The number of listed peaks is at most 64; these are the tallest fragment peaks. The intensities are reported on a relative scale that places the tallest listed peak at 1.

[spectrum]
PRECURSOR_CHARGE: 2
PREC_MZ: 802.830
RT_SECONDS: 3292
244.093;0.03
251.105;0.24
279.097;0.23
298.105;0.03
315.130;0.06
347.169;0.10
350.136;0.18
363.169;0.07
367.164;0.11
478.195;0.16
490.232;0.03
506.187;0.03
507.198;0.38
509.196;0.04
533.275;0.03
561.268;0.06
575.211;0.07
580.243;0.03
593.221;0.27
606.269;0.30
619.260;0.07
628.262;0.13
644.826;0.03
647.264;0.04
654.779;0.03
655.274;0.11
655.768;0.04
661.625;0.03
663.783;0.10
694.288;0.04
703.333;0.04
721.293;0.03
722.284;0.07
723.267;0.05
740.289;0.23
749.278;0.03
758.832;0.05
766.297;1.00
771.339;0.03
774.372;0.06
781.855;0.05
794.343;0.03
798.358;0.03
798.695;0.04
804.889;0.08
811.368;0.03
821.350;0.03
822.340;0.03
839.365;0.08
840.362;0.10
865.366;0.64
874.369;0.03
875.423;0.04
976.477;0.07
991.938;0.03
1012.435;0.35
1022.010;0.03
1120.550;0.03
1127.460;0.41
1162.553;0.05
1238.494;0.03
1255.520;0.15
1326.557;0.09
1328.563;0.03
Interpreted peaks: y6 (766.30), y7 (865.37), y9 (1127.46), y4 (507.20), y8 (1012.44), y5 (606.27), b5 (593.22), a2 (251.11), b6 (740.29), b2 (279.10), b3 (350.14), b4 (478.20), y10 (1255.52), y10^2 (628.26), y11-NH3^2 (655.27), y11^2 (663.78), y3 (347.17), y11 (1326.56), b7 (839.37), internal YAQ (363.17), b6-H2O (722.28), b5-H2O (575.21), y10-H2O^2 (619.26), internal AQD (315.13), b6-NH3 (723.27), y11-H2O^2 (654.78), a7 (811.37), internal QDFV (490.23), y6-NH3 (749.28), y10-NH3 (1238.49), internal QD (244.09), b7-H2O (821.35)
Top candidate: DYAQDFVC(cam)VC(cam)DGR
Confidence: high
Next best: none in contention
PTMs: carbamidomethylation on C8 and carbamidomethylation on C10 | Share of listed intensity explained: 81% | Backbone bonds with an ion: 9 of 12 | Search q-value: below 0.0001

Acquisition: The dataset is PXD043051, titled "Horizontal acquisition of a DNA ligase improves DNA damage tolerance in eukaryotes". Biological source: Adineta vaga. Protein digestion was performed with trypsin. MS used: timsTOF Pro.